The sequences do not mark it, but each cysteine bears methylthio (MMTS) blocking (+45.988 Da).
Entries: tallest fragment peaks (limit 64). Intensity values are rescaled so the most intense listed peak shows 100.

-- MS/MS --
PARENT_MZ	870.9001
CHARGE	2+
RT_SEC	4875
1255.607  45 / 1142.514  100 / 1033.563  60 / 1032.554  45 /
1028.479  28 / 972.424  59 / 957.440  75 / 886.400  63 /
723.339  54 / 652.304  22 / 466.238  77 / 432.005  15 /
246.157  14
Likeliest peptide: GNANELNAAYAADGYAR
Reliability: very strong
Formula: C73H109N23O27
Monoisotopic mass: 1739.7863 Da
Matched intensity: 73%
Observed mass: 1739.786 Da
Specificity: one end was not made by the enzyme
Stretches of unproven order: G1-E5, A12-D13, G14-Y15, A16-R17
Fragment ions: 246.157 (y2), 466.238 (y4), 652.304 (y6), 723.339 (y7), 886.400 (y8), 957.440 (y9), 1028.479 (y10), 1142.514 (y11), 1255.607 (y12)

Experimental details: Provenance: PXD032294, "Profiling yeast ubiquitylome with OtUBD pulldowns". Taxon: Saccharomyces cerevisiae. The sample: material: whole cell lysate, affinity pulldown eluate; medium: YPD; time: mid-exponential phase. The peptides result from digestion with trypsin. The mass spectrometer was Q Exactive.